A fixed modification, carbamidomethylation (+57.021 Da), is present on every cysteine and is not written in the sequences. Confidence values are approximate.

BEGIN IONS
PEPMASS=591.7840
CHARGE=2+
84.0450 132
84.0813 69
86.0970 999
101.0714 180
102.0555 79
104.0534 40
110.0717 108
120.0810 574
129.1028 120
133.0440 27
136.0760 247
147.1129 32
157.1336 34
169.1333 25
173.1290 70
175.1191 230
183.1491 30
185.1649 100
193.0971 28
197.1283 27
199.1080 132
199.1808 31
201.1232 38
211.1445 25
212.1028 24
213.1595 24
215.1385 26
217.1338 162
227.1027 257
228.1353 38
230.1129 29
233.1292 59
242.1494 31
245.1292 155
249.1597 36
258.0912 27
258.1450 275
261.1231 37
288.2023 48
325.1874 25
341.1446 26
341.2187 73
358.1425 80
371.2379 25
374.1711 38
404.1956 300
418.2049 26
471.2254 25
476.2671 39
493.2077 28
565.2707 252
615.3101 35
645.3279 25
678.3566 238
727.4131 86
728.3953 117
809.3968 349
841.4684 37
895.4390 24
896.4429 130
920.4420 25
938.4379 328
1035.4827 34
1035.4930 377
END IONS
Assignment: FPEMLFQDR - 0.99
Calculated monoisotopic mass: 1181.5539 Da; Precursor error: -0.4 ppm; Cleavages seen: 7 of 8; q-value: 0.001; Source protein: Lysozyme (NEMVEDRAFT_v1g242983, A7S5E7); Specificity: one end was not made by the enzyme
Explained peaks: 84.0450 (E-H2O immonium), 86.0970 (L/I immonium), 101.0714 (Q immonium), 102.0555 (E immonium), 104.0534 (M immonium), 120.0810 (F immonium), 175.1191 (y1), 199.1080 (int PE-CO), 217.1338 (a2), 227.1027 (int PE), 245.1292 (b2), 358.1425 (int PEM), 374.1711 (b3), 418.2049 (y3), 471.2254 (int PEML), 565.2707 (y4), 678.3566 (y5), 809.3968 (y6), 938.4379 (y7), 1035.4930 (y8)

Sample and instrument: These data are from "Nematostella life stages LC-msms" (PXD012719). Sample origin: Nematostella vectensis. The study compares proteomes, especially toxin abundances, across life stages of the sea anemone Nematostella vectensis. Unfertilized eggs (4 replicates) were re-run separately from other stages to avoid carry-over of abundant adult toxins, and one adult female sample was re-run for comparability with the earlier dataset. The proteins underwent trypsin digestion. Run on Q Exactive. These are deconvoluted peaks, so an ion of higher charge, the precursor included, can appear at its 1+ m/z.